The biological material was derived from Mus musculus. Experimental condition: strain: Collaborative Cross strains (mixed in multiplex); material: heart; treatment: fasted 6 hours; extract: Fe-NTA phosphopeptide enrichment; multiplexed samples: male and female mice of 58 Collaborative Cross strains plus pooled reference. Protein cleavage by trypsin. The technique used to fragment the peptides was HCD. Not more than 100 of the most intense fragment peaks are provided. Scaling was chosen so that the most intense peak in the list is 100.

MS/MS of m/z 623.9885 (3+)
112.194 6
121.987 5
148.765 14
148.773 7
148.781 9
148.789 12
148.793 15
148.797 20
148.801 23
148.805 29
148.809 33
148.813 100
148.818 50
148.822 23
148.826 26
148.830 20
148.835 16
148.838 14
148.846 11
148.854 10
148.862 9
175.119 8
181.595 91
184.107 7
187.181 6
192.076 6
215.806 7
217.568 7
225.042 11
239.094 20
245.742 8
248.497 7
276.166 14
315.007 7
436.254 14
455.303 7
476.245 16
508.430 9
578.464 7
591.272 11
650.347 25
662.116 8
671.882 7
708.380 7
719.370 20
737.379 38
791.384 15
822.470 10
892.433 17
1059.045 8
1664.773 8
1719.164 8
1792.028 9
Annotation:
737.379 b4
650.347 b3
719.370 b4-H2O
892.433 y8
476.245 y4
791.384 y7
436.254 b1
276.166 y2
591.272 y5
175.119 y1
Top hit: (tmtpro)-MVDSLQTSLDAETR (prob. 99%)
Chemical formula: C71[13C]7H133N19[15N]2O29S
Monoisotopic mass: 1868.9474 Da
Mass error: -2.0 ppm
Intensity explained: 20%
Bonds covered: 9 of 13